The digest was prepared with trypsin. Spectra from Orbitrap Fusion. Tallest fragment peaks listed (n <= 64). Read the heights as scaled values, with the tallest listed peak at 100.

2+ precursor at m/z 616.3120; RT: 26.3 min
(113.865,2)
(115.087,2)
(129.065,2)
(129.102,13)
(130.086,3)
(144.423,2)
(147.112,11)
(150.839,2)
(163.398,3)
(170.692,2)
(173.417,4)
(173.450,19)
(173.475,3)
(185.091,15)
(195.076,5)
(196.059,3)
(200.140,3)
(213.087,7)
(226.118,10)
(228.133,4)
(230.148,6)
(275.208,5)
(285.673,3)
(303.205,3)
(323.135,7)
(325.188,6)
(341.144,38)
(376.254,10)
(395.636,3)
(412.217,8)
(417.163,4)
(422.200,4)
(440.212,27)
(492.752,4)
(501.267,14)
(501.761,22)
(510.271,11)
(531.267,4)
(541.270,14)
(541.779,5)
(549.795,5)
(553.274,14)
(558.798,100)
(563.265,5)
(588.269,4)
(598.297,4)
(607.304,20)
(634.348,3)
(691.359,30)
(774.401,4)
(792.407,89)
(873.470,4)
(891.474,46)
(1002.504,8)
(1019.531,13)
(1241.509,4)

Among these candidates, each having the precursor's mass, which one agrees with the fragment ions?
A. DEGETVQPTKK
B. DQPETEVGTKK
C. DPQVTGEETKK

C
Count the b and y ions that match: 4 for A, 6 for B and 12 for C.

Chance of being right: 0.99
Explained peaks:
y1: 147.112
y2: 275.208
y3: 376.254
y6: 691.359
y7: 792.407
y8: 891.474
y9: 1019.531
y9^2: 510.271
y10^2: 558.798
b2: 213.087
b3: 341.144
b4: 440.212
y1-18: 129.102
y1-17: 130.086
y7-18: 774.401
y8-18: 873.470
y9-17: 1002.504
y9-18^2: 501.267
y9-17^2: 501.761
y10-18^2: 549.795
b2-18: 195.076
b3-18: 323.135
b4-18: 422.200
a2: 185.091
a4: 412.217
precursor-18^2: 607.304
internal QV-28: 200.140
internal PQ: 226.118
internal QV: 228.133
internal TK: 230.148
internal PQV: 325.188
internal TGEE: 417.163